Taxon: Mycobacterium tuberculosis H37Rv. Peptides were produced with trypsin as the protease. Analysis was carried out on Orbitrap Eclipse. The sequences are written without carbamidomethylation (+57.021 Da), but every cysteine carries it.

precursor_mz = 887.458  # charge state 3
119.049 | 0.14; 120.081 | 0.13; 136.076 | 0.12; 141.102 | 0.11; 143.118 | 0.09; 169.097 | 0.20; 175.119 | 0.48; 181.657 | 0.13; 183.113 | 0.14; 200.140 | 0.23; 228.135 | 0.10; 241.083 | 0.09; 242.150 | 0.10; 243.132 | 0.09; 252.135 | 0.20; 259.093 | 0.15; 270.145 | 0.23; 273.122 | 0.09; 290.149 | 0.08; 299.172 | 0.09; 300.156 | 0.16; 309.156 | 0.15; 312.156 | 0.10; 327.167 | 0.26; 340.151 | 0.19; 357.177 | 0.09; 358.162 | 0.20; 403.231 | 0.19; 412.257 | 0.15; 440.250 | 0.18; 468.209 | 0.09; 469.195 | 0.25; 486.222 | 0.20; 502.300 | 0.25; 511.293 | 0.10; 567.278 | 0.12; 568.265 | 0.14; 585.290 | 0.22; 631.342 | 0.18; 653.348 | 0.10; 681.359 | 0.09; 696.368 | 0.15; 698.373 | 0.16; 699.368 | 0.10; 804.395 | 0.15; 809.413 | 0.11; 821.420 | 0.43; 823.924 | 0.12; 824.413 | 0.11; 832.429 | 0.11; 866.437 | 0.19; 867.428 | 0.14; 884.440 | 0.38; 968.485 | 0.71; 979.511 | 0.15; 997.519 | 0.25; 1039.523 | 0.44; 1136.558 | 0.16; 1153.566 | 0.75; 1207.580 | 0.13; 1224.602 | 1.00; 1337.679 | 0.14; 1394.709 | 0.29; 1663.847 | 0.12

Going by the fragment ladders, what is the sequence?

The precursor at m/z 887.458 with charge 3+ has a neutral mass of 2659.352 Da.

y ladder as read from the C-terminus, with water plus a proton (19.018) as the base:
y1 175.119: +156.101 = R
y2 290.149: +115.030 = D
y3 403.231: +113.082 = L/I
y4 502.300: +99.069 = V
y5 631.342: +129.042 = E
y6 821.420: +190.078 = W(+3.99)
y7 968.485: +147.065 = F
y8 1039.523: +71.038 = A
y9 1153.566: +114.043 = N
y10 1224.602: +71.036 = A
y11 1337.679: +113.077 = L/I
y12 1394.709: +57.030 = G
y 1663.847: +269.138 = unidentified residues
From the final y ion to the full peptide (MH+): 996.51 = unidentified residues

Start at 1.007 (a proton) and follow the b series from the N-terminus:
b2 228.135: +227.128 = a gap (could be A + R, or L/I + N, or Q + V, in either order)
b3 357.177: +129.042 = E
b4 486.222: +129.045 = E
b5 585.290: +99.068 = V
b6 698.373: +113.083 = L/I
b 884.440: +186.067 = a gap (could be W, or A + D, or E + G, in either order)
b 997.519: +113.079 = L/I

Partial sequence: [gap 227.128]EEVL[gap 186.067]L[gap 269.138]GLANAFW(kyn)EVLDR. L stands for leucine or isoleucine, which have the same mass.

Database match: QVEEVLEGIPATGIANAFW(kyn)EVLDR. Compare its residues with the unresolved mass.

227.128 Da is QV, whose residues add up to 227.127.
186.067 Da is EG, whose residues add up to 186.064.
269.138 Da is PAT, whose residues add up to 269.138.
Peptide mass: 2659.349 Da (calculated).

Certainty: 0.90
Matched peaks:
- imm(F), 120.081
- internal PA-CO, 141.102
- internal PA, 169.097
- y1, 175.119
- a2, 200.140
- b2, 228.135
- internal EE-H2O, 241.083
- internal GIA, 242.150
- internal PAT-H2O, 252.135
- internal EE, 259.093
- internal PAT, 270.145
- y2-NH3, 273.122
- y2, 290.149
- internal IAN, 299.172
- internal LEG, 300.156
- internal PATG, 327.167
- b3-NH3, 340.151
- b3, 357.177
- internal VEE, 358.162
- y3, 403.231
- internal PATGI, 440.250
- b4-H2O, 468.209
- b4-NH3, 469.195
- b4, 486.222
- y4, 502.300
- b5-H2O, 567.278
- b5-NH3, 568.265
- b5, 585.290
- y5, 631.342
- b6, 698.373
- y6-NH3, 804.395
- b7-H2O, 809.413
- y6, 821.420
- y15++, 832.429
- b8-H2O, 866.437
- b8, 884.440
- y7, 968.485
- b9-H2O, 979.511
- b9, 997.519
- y8, 1039.523
- y9, 1153.566
- y10-NH3, 1207.580
- y10, 1224.602
- y11, 1337.679
- y12, 1394.709
- y15, 1663.847